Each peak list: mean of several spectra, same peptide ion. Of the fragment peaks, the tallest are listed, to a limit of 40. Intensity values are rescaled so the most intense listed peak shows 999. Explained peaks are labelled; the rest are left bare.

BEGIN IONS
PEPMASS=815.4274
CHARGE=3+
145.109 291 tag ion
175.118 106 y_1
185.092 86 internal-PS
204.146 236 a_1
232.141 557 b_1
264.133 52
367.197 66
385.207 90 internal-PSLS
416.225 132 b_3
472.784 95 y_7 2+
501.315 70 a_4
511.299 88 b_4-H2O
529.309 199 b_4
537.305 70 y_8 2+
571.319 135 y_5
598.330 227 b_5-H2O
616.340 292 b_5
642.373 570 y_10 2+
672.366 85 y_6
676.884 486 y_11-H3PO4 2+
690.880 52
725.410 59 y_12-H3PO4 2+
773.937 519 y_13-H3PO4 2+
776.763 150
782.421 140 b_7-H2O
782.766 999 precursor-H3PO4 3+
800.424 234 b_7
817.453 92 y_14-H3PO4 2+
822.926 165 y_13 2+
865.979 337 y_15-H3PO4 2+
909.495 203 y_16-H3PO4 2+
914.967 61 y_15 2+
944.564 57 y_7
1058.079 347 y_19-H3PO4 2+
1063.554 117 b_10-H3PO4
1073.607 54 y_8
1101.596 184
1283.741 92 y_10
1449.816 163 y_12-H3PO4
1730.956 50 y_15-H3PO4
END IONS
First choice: [iTRAQ4plex]-SPSLSPSPPS[Phospho]PIEK[iTRAQ4plex]TPLGER, secure
Modified residues: an iTRAQ 4-plex tag on the N-terminus, phosphorylation on S10 and an iTRAQ 4-plex tag on K14 | Chemical formula: C99[13C]6H175N26[15N]2O36P | Theoretical neutral mass: 2443.2603 Da | Explained intensity: 94% | Protein: Microtubule-associated protein 1B (Map1b, P14873) | Protein positions: 1251-1270 | Species: Mus musculus

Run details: Taxon: Mus musculus. Fragmentation method: HCD.